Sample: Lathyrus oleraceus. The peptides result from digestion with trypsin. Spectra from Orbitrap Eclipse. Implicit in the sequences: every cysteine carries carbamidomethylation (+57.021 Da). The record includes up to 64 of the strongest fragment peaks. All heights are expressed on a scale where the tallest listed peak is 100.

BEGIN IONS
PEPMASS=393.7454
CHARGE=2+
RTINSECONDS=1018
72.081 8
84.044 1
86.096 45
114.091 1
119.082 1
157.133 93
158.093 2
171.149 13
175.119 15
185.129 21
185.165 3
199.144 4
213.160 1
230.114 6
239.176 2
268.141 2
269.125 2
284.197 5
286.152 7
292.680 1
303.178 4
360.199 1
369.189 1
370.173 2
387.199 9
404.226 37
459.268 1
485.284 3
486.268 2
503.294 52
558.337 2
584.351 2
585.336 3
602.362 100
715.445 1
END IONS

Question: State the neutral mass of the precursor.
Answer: In daltons, 785.476, from (m/z − 1.00728) × 2.

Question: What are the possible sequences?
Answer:
1) AIVVTQR, high, 99%

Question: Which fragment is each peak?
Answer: {"imm. V": 72.08, "imm. Q-NH3": 84.04, "imm. L/I": 86.10, "a2": 157.13, "y1-NH3": 158.09, "int VV-CO": 171.15, "y1": 175.12, "b2": 185.13, "int IV-CO": 185.17, "int VV": 199.14, "int IV": 213.16, "int TQ": 230.11, "b3": 284.20, "y2-NH3": 286.15, "y5-H2O^2+": 292.68, "y2": 303.18, "y3-NH3": 387.20, "y3": 404.23, "y4-H2O": 485.28, "y4-NH3": 486.27, "y4": 503.29, "y5-H2O": 584.35, "y5-NH3": 585.34, "y5": 602.36, "y6": 715.45}

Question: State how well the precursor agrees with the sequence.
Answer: The mass error is +0.4 ppm, as the calculated m/z is 393.7452.